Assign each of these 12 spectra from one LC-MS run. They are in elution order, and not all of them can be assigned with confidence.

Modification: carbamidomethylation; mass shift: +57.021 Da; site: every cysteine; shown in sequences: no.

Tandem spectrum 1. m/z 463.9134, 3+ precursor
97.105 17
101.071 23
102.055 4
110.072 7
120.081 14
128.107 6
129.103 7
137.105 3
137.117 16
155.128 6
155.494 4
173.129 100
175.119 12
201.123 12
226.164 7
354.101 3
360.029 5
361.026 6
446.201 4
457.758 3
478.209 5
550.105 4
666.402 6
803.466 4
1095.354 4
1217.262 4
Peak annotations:
| m/z | ion |
|---|---|
| 173.129 | a2 |
| 101.071 | Q immonium |
| 137.117 | y1-H2O |
| 201.123 | b2 |
| 110.072 | H immonium |
| 226.164 | y2 |
| 155.128 | y1 |
| 666.402 | y6 |
| 102.055 | E immonium |
| 803.466 | y7 |
Peptide matches: {"TVEEQHAQLQAK(+8)": "fairly high"}
Mods: a heavy SILAC label on K12
Monoisotopic mass: 1388.7139 Da
Cleavages seen: 5 of 11
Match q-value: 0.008

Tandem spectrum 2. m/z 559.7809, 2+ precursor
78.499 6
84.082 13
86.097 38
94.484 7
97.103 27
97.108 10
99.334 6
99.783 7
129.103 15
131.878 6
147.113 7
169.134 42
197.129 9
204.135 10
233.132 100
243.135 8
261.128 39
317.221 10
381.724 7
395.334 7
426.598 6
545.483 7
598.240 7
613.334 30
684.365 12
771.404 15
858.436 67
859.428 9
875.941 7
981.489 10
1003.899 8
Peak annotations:
| m/z | ion |
|---|---|
| 233.132 | a2 |
| 858.436 | y9 |
| 261.128 | b2 |
| 86.097 | L/I immonium |
| 613.334 | y6 |
| 771.404 | y8 |
| 684.365 | y7 |
| 197.129 | b2-CH4SO |
Peptide matches: {"M(ox)LSSAGVNSAR(+10)": "medium"}

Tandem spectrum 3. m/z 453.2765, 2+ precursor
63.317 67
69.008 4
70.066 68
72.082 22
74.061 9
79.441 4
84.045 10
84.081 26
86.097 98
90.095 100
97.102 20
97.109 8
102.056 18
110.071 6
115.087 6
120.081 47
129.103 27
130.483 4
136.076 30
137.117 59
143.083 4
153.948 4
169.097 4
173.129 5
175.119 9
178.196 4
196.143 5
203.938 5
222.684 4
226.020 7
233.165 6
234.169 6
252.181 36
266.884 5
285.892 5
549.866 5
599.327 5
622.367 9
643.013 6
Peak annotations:
| m/z | ion |
|---|---|
| 70.066 | P immonium |
| 137.117 | y1-H2O |
| 120.081 | F immonium |
| 252.181 | y2 |
| 72.082 | V immonium |
| 102.056 | E immonium |
| 84.045 | E-H2O immonium |
| 622.367 | y6 |
| 234.169 | y2-H2O |
Peptide matches: {"K(+8)FVEAAPK(+8)": "very low"}

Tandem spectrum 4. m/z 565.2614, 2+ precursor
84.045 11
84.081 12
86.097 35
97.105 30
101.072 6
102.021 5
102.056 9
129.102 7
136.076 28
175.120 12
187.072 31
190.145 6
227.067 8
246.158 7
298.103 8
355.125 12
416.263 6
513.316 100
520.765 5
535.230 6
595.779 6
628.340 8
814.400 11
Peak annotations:
| m/z | ion |
|---|---|
| 187.072 | b2 |
| 84.045 | E-H2O immonium |
| 814.400 | y8 |
| 102.056 | E immonium |
| 298.103 | b3-H2O |
Peptide matches: {"DAEVNNGSSAR(+10)": "low"}

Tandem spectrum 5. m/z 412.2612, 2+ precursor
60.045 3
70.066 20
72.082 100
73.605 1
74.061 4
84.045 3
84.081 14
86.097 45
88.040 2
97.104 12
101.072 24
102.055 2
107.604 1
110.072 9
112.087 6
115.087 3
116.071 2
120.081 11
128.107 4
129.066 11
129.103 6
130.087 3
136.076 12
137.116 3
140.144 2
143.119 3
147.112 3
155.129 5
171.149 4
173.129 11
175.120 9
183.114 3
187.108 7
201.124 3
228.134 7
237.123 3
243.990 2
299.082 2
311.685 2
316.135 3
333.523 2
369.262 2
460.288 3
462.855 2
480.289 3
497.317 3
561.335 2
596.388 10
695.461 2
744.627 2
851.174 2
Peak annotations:
| m/z | ion |
|---|---|
| 72.082 | V immonium |
| 86.097 | L/I immonium |
| 101.072 | a2 |
| 129.066 | b2 |
| 596.388 | y5 |
| 228.134 | b3 |
| 155.129 | y1 |
| 74.061 | T immonium |
| 84.045 | Q-NH3 immonium |
| 480.289 | y4-NH3 |
| 497.317 | y4 |
| 137.116 | y1-H2O |
| 695.461 | y6 |
| 369.262 | y3 |
Peptide matches: {"GAVVQTLK(+8)": "medium"}

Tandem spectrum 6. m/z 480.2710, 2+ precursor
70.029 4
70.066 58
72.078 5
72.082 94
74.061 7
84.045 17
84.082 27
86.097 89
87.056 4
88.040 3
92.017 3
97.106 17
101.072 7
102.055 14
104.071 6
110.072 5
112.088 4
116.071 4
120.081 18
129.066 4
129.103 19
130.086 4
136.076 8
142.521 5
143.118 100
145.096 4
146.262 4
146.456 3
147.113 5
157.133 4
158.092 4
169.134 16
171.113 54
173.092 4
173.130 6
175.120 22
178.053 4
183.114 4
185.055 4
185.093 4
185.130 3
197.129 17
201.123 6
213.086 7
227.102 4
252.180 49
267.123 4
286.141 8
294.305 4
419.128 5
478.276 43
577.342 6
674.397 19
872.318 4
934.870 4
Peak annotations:
| m/z | ion |
|---|---|
| 143.118 | a2 |
| 72.082 | V immonium |
| 70.066 | P immonium |
| 171.113 | b2 |
| 252.180 | y2 |
| 478.276 | y4 |
| 674.397 | y6 |
| 84.045 | E-H2O immonium |
| 197.129 | int(PV) |
| 169.134 | int(PV-CO) |
| 102.055 | E immonium |
| 286.141 | b3 |
| 213.086 | int(DP) |
| 577.342 | y5 |
| 185.093 | int(DP-CO) |
| 227.102 | int(PE) |
| 88.040 | D immonium |
Peptide matches: {"AVDPVPEPK(+8)": "high"}
Mods: a heavy SILAC label on K9
Monoisotopic mass: 958.5215 Da
Cleavages seen: 5 of 8
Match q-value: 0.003

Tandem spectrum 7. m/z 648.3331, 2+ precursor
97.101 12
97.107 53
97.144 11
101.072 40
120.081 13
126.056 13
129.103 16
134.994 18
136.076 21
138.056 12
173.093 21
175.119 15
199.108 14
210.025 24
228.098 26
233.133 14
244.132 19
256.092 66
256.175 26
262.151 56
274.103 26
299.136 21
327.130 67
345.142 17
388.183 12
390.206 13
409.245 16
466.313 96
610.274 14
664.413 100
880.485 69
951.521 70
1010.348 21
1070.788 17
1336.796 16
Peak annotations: none
Peptide matches: unidentified

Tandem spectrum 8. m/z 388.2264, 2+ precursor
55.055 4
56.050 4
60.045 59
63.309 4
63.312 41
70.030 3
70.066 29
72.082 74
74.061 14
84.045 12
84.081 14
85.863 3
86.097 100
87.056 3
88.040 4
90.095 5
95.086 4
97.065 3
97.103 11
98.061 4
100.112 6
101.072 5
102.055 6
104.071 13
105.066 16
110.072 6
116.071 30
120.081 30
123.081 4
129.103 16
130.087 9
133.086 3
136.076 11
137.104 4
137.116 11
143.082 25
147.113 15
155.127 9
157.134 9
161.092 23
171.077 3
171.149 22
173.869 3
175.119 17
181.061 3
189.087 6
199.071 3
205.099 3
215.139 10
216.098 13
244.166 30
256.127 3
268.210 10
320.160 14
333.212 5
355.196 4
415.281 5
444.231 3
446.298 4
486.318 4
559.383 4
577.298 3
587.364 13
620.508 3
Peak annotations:
| m/z | ion |
|---|---|
| 86.097 | L/I immonium |
| 60.045 | a1 |
| 120.081 | F immonium |
| 161.092 | a2 |
| 74.061 | T immonium |
| 320.160 | int(TAF) |
| 587.364 | y5 |
| 137.116 | y1-H2O |
| 268.210 | y2 |
| 155.127 | y1 |
| 189.087 | b2 |
| 415.281 | y3 |
| 486.318 | y4 |
| 171.077 | b2-H2O |
Peptide matches: {"STTAFLK(+8)": "medium"}

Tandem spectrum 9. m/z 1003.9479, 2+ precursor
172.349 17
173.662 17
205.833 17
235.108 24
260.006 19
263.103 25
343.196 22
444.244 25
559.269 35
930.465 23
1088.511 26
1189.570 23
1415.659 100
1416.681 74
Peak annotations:
| m/z | ion |
|---|---|
| 1415.659 | y14 |
| 559.269 | y5 |
| 1088.511 | y11 |
| 263.103 | b2 |
| 444.244 | y4 |
| 235.108 | a2 |
| 1189.570 | y12 |
| 930.465 | y9 |
| 343.196 | y3 |
Peptide matches: {"DFTNNPETGTTGNVDTTGR(+10)": "fairly high"}
Mods: a heavy SILAC label on R19
Monoisotopic mass: 2005.8853 Da
Cleavages seen: 8 of 18
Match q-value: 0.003

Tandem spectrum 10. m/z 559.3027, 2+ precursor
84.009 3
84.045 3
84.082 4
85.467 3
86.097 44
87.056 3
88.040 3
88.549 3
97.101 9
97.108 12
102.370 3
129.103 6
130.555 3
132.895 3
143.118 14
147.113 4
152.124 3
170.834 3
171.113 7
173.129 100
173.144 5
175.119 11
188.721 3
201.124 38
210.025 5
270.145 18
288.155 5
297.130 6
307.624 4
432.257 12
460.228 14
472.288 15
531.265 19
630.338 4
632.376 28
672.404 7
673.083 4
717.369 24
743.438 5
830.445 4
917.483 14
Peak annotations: none
Peptide matches: unknown

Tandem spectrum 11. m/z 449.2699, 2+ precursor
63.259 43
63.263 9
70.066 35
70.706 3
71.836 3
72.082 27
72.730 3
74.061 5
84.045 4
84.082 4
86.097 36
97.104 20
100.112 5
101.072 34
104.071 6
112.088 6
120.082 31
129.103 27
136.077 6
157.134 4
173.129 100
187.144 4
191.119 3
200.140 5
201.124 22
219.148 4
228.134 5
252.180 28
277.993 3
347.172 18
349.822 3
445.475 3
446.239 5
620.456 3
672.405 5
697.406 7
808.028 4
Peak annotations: none
Peptide matches: no reliable match

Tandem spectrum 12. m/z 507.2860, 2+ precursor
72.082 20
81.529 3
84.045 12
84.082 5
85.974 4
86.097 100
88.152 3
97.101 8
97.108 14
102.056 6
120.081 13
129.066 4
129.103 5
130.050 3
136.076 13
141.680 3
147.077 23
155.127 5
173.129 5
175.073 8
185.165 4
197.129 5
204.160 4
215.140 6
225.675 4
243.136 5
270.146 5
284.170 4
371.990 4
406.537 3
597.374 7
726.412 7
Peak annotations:
| m/z | ion |
|---|---|
| 86.097 | L/I immonium |
| 147.077 | a2 |
| 72.082 | V immonium |
| 84.045 | E-H2O immonium |
| 175.073 | b2 |
| 597.374 | y5 |
| 726.412 | y6 |
| 102.056 | E immonium |
| 215.140 | int(TI) |
| 270.146 | b3-H2O |
| 243.136 | int(LE) |
| 155.127 | y1 |
| 197.129 | int(TI-H2O) |
| 284.170 | y2 |
Peptide matches: {"SSLETIVEK(+8)": "medium"}

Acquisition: Enzymatic digestion was performed using trypsin. Acquisition details: instrument Q Exactive Plus, fragmentation HCD.